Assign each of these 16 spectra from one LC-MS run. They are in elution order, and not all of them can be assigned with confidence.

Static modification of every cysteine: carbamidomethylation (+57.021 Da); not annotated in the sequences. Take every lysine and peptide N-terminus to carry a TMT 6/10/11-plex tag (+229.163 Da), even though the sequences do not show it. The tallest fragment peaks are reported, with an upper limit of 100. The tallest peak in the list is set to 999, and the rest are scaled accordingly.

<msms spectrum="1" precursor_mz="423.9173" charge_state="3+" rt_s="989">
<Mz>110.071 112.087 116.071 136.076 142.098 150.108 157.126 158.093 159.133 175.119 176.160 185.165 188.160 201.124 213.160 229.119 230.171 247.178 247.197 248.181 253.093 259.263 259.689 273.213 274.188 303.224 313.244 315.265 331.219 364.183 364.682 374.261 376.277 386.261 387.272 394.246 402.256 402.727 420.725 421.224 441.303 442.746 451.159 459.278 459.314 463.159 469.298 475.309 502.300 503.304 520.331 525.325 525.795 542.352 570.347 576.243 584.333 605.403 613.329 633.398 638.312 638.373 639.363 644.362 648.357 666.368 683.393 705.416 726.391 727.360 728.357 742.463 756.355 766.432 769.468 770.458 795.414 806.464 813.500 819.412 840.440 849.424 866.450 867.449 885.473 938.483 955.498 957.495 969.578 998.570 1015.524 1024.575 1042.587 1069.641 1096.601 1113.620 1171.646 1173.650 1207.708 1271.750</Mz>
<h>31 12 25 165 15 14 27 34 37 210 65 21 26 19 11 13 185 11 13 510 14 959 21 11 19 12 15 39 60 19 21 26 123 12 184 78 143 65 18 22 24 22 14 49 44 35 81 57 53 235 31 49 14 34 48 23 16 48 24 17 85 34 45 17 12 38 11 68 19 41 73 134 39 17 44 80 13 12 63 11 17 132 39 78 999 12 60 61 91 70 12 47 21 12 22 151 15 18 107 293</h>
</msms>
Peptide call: no confident match

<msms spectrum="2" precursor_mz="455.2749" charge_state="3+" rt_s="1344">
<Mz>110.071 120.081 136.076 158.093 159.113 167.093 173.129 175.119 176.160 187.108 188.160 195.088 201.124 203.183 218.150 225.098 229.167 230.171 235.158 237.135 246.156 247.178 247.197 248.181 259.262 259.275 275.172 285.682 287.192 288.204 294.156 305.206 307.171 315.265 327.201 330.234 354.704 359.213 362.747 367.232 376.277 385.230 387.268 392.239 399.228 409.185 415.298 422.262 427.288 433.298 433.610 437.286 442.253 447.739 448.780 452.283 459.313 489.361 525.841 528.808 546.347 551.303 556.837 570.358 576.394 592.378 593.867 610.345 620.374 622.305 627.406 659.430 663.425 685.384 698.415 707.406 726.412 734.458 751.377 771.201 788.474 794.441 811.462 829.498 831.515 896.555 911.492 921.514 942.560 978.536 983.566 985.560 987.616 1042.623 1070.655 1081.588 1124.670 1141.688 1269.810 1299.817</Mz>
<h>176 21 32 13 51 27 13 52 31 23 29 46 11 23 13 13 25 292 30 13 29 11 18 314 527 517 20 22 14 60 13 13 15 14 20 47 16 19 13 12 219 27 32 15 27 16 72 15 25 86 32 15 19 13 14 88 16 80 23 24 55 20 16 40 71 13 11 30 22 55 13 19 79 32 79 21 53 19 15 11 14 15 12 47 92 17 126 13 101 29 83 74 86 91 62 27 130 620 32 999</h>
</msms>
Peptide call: M[Oxidation]RPASSLK - 90%
PTMs: oxidation on M1
Order not shown by the fragments: none
Peak assignments: intact tag (230.171); b3-NH3²⁺ (307.171); y1 (376.277); y2 (489.361); y3 (576.394); y4 (663.425); y5 (734.458); b6-CH4SO (811.462); y6 (831.515); y7 (987.616)

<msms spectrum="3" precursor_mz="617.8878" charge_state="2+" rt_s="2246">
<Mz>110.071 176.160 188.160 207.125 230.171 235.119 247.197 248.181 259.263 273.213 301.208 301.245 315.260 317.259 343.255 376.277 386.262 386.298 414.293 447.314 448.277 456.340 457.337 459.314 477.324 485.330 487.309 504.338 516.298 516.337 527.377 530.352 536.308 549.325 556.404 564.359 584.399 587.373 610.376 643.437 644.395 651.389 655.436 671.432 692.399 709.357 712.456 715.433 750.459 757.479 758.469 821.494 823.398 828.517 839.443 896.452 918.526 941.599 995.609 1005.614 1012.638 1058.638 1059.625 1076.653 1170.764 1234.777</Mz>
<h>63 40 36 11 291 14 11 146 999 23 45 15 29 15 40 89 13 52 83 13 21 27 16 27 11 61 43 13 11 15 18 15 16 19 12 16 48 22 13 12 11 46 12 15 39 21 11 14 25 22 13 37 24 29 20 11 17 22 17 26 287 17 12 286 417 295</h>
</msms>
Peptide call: ALAAM[Oxidation]RK - 50%
Peak assignments: intact tag (230.171); a1 (273.213); b1 (301.208); y1 (376.277); a2 (386.298); b2 (414.293); a3 (457.337); b3 (485.330); y4 (750.459); y5 (821.494); prec (1234.777)

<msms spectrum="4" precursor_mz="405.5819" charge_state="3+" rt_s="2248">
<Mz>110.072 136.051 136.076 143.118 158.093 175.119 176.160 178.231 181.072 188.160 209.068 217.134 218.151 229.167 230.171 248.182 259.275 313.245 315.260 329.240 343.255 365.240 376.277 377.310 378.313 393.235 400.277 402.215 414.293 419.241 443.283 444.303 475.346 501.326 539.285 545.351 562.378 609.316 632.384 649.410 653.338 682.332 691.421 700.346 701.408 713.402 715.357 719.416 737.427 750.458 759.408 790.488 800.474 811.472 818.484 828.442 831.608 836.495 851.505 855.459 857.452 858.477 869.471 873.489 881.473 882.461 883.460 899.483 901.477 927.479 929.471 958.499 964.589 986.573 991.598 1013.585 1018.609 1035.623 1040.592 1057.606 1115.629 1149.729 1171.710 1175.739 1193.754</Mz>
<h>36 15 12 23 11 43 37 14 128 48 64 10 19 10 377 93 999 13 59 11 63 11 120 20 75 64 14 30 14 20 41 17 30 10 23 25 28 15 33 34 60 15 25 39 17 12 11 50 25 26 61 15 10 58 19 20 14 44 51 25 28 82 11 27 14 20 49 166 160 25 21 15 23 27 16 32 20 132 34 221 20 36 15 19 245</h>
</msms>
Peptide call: unassigned

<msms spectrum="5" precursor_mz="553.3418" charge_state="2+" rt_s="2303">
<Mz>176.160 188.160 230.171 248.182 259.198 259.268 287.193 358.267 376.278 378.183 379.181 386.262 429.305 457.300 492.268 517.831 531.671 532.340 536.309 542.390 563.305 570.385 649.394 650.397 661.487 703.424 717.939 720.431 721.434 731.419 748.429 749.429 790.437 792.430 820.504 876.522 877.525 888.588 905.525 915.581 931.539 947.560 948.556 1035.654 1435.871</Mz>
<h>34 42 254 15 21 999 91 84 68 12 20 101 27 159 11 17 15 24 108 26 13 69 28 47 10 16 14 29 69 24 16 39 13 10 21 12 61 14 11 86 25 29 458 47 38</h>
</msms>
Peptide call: no peptide assigned

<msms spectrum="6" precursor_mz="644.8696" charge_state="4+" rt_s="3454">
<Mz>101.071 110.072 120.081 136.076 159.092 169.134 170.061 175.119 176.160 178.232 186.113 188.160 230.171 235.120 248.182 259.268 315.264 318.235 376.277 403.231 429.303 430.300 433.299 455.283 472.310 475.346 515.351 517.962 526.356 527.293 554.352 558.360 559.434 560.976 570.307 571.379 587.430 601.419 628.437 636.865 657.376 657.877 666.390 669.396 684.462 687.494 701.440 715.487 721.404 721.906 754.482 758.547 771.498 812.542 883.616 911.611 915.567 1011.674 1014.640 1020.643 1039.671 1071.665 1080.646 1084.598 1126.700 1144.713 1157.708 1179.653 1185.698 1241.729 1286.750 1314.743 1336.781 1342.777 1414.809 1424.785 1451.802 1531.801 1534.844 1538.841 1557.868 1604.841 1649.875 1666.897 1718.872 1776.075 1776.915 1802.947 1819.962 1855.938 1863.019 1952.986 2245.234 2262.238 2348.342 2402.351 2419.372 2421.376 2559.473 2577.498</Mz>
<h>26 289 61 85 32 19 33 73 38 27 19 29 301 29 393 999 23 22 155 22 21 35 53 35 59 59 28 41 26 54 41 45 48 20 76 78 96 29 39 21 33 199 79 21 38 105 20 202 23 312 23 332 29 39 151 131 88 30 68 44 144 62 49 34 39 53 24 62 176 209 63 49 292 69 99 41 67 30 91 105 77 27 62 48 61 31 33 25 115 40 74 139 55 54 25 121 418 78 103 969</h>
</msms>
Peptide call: no peptide assigned

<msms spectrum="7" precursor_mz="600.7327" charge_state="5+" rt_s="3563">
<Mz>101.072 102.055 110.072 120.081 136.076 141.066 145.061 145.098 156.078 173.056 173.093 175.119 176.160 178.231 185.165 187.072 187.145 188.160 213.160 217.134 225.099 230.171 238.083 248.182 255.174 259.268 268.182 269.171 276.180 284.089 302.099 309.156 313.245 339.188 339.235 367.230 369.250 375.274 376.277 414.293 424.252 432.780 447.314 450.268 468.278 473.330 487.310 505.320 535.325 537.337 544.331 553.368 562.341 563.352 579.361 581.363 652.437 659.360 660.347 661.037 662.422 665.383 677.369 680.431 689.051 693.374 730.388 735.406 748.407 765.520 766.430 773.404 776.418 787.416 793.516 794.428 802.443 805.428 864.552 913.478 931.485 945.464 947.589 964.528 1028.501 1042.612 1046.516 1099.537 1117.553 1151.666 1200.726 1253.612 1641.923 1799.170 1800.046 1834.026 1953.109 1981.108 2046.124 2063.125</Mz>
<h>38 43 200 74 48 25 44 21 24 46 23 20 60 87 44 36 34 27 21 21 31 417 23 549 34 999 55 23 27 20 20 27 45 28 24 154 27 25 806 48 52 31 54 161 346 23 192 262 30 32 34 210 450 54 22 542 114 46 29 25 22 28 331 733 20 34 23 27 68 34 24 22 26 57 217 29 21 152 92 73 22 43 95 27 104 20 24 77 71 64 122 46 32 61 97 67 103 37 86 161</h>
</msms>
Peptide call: unassigned

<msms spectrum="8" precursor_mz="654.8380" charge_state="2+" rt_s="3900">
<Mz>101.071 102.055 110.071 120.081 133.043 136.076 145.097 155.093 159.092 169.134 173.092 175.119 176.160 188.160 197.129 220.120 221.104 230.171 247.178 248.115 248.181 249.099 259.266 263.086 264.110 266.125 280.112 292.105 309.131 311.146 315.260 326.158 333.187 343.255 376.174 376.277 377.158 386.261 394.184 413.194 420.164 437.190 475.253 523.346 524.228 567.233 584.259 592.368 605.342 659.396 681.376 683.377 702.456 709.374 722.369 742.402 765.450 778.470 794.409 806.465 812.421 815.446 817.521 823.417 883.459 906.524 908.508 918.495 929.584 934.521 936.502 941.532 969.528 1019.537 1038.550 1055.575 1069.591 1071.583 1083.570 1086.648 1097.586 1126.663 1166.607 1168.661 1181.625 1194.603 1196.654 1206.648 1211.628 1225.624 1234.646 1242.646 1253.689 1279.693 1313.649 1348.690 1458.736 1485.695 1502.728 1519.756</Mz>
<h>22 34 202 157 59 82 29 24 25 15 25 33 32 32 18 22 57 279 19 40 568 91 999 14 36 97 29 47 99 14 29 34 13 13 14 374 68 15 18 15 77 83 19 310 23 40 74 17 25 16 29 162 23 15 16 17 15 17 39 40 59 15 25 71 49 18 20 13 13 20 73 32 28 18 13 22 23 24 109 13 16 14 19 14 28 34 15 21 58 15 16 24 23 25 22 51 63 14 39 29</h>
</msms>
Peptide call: not identified

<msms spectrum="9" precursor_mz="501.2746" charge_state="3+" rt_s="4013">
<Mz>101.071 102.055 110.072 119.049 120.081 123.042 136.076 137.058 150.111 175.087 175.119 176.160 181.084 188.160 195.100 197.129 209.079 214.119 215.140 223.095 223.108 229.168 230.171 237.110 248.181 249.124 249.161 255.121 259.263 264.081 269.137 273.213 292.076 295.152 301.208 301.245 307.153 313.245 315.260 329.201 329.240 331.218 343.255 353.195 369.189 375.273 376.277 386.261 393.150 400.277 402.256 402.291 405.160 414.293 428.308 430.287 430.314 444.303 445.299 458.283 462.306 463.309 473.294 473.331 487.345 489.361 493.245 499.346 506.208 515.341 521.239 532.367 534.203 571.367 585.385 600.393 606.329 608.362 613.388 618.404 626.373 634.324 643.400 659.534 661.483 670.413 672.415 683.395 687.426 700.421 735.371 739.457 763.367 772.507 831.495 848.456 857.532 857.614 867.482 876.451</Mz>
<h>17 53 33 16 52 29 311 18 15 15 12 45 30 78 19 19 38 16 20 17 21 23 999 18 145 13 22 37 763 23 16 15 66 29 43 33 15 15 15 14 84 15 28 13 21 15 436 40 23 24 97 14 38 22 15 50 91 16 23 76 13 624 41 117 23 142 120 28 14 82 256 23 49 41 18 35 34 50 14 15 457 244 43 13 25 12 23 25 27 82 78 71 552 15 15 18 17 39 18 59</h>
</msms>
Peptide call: unidentified

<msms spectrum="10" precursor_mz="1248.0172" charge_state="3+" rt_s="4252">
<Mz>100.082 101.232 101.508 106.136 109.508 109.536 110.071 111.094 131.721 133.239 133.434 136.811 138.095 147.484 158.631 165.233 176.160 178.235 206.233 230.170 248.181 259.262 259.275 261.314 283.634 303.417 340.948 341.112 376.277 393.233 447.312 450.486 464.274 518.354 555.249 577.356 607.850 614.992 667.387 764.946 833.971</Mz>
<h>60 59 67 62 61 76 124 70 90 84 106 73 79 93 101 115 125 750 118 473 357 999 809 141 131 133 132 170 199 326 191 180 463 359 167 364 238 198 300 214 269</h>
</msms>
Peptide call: unidentified

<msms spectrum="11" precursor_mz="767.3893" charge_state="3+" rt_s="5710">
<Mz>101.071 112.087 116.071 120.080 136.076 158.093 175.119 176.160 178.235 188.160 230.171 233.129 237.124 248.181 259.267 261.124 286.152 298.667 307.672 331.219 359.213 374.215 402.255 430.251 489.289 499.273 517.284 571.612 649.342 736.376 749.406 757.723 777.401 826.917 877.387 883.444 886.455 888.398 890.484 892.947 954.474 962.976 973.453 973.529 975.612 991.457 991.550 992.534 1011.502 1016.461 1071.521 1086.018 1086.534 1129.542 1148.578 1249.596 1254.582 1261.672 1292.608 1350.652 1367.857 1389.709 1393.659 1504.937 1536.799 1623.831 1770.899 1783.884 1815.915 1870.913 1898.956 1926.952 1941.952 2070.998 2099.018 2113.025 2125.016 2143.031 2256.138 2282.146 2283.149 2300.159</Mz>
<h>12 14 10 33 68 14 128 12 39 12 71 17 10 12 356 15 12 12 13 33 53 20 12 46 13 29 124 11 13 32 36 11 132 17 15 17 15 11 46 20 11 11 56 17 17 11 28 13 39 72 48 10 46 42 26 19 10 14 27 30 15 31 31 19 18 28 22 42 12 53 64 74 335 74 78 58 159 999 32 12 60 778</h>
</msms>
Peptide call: none found

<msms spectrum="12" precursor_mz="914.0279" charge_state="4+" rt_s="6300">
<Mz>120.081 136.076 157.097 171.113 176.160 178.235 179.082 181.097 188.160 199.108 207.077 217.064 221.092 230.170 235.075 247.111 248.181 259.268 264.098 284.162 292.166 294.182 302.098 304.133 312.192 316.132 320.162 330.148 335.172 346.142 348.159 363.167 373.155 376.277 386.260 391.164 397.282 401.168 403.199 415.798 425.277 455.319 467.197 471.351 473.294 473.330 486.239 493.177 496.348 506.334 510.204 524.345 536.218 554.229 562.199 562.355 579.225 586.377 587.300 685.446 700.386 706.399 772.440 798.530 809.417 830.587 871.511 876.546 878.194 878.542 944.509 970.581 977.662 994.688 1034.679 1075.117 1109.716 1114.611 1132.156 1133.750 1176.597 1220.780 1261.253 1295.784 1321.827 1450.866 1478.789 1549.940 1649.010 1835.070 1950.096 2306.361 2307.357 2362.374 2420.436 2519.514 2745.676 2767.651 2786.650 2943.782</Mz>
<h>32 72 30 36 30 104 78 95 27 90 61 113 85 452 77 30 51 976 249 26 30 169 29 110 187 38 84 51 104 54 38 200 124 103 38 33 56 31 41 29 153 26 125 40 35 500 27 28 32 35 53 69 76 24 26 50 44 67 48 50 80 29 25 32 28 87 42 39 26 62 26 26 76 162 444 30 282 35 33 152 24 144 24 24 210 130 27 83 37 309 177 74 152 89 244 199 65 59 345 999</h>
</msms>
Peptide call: no confident match

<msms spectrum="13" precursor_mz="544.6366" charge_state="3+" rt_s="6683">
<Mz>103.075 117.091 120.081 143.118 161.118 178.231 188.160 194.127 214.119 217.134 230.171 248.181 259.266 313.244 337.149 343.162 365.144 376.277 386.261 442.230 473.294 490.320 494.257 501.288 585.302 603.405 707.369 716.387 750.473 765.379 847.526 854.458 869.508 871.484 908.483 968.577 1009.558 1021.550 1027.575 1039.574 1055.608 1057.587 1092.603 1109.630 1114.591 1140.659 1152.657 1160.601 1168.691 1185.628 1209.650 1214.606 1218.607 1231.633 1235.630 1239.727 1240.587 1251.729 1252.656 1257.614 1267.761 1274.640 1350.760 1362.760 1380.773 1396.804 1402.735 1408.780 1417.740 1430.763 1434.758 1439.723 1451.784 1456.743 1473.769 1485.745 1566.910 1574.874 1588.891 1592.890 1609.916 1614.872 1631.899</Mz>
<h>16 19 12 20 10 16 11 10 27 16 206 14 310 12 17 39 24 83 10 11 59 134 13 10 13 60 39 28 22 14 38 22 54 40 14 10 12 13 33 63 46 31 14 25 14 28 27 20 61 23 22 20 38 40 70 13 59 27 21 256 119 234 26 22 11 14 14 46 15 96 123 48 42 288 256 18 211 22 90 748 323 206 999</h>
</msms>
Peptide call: no peptide assigned

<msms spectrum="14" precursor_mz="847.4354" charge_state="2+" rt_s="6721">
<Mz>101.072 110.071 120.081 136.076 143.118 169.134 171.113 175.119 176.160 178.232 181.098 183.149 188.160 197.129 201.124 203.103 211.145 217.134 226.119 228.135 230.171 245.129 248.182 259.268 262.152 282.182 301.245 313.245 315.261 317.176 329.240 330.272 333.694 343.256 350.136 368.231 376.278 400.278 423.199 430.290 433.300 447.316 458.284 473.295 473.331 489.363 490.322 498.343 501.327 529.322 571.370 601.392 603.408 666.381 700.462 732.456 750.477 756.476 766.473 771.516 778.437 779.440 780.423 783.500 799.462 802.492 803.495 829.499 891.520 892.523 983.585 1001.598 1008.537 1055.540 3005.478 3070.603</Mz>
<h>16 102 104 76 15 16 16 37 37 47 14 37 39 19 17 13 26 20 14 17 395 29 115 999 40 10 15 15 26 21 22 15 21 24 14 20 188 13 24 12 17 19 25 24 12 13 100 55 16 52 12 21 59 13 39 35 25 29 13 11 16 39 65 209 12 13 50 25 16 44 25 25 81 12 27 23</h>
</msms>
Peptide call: unidentified

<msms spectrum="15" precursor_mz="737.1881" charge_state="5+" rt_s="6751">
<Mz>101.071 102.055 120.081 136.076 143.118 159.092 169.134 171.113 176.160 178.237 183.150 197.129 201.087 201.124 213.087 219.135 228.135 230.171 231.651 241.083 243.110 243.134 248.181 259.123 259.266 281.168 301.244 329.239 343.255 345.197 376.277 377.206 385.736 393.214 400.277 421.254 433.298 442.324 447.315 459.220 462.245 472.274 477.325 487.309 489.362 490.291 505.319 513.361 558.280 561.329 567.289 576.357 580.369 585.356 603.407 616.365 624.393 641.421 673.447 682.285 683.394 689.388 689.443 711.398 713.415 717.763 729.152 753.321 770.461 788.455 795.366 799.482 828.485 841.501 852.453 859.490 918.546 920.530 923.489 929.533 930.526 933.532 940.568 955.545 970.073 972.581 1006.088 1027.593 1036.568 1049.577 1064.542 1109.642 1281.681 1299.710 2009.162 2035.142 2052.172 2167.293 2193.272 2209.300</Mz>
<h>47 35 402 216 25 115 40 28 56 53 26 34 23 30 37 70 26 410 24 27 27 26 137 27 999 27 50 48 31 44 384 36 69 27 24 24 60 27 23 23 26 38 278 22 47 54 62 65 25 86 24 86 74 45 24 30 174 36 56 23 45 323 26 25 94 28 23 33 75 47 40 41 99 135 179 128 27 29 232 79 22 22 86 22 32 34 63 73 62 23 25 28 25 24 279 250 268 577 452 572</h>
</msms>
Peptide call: no confident match

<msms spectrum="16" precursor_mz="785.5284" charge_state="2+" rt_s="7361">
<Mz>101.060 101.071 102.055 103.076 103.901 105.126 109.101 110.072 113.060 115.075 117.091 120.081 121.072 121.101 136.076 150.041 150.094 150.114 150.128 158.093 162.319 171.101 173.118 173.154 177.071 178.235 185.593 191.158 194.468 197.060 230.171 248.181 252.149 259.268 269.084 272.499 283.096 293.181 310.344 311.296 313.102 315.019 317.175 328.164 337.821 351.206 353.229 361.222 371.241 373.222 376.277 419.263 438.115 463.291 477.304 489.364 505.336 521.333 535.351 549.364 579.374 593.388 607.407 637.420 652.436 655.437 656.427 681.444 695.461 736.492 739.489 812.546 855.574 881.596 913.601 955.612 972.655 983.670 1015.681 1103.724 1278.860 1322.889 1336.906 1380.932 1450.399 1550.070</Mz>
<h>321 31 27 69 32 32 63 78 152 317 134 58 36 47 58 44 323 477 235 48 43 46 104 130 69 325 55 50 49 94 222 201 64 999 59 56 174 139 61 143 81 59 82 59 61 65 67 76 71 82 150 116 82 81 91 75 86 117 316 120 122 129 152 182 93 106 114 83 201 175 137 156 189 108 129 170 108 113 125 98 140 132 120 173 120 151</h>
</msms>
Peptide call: none found

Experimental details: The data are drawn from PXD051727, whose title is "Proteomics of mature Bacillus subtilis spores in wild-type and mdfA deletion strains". The sample was obtained from Bacillus subtilis PY79. The study asks how metabolic differentiation during sporulation, which depends on the mdfA (yjbA) gene, affects the proteome of mature Bacillus subtilis spores. Wild-type and mdfA deletion spores were labelled with two TMT10plex tags (129C and 130N), combined, and split into eight high-pH reversed-phase fractions. Sample details: strain: PY79; material: mature spores; extract: high pH reversed-phase peptide fraction; fraction: 6. The sample was digested using trypsin. Spectra from Orbitrap Fusion.